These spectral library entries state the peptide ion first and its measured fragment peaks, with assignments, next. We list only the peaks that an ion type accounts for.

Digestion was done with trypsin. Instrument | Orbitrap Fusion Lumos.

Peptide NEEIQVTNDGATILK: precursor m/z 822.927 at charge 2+
147.113	15	y1
197.128	6	int(TI-H2O)
215.139	13	int(TI)
216.098	24	a2
226.083	18	b2-H2O
227.067	11	b2-NH3
242.150	10	int(IQ)
244.093	94	b2
260.197	15	y2
353.184	8	int(EIQ-H2O)
355.126	8	b3-H2O
356.109	13	b3-NH3
371.193	8	int(EIQ)
373.137	100	b3
474.330	12	y4
486.221	13	b4
571.318	7	y11-H2O 2+
602.390	28	y6
614.277	6	b5
717.411	8	y7
814.412	6	p-NH3 2+
831.459	16	y8
932.507	66	y9
1031.572	41	y10
1141.630	8	y11-H2O
1142.603	24	y11-NH3
1159.633	34	y11
1272.714	19	y12
Confidence in the match: 99%

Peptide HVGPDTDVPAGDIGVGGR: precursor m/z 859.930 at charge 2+
175.120	5	y1
209.140	100	a2
237.136	63	b2
270.109	5	int(GPD)
276.147	16	b3-H2O
289.163	4	y3
294.158	9	b3
341.147	5	int(PAGD)
429.165	7	int(PDTD)
445.254	5	y5
506.238	5	b5
558.340	52	y6
722.315	12	b7
730.388	3	y8
793.391	4	a8
801.424	4	y9
821.387	7	b8
850.923	5	p-H2O 2+
898.481	59	y10
997.549	45	y11
1112.575	8	y12
1213.626	22	y13
1328.652	5	y14
1425.706	13	y15
1464.716	5	y16-H2O
1465.708	5	y16-NH3
1482.730	67	y16
1483.731	73	y16 M+1
1581.791	8	y17
Confidence in the match: 99%

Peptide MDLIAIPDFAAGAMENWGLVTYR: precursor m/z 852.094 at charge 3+
159.092	36	imm W
175.119	44	y1
199.181	18	int(LI-CO)
201.124	25	int(VT)
213.087	41	int(PD)
227.176	14	int(LI)
229.118	23	int(DL)
247.075	50	b2
298.213	16	int(LIA)
326.172	20	int(IPD)
332.162	13	a3
342.204	17	int(DLI)
360.159	100	b3
413.238	39	int(DLIA)
431.196	68	int(PDFA)
439.232	37	y3
473.242	17	b4
516.287	14	a5
538.297	25	y4
544.282	46	b5
651.386	15	y5
657.364	17	b6
708.404	87	y6
894.480	36	y7
1008.527	44	y8
1120.545	12	y9-NH3
1137.565	44	y9
1268.611	57	y10
1339.643	25	y11
1396.669	54	y12
1467.700	26	y13
Confidence in the match: 99%

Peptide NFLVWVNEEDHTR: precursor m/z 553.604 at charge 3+
159.092	42	imm W
175.119	14	y1
234.124	77	a2
258.160	36	int(VW-CO)
262.120	30	b2
286.156	24	int(VW)
375.204	28	b3
413.227	26	y3
450.696	12	y7 2+
500.230	10	y8 2+
528.255	12	y4
584.756	23	y9-NH3 2+
593.270	23	y9 2+
657.296	16	y5
786.339	19	y6
883.359	12	y7-NH3
900.381	100	y7
999.449	68	y8
1185.527	26	y9
Confidence in the match: 99%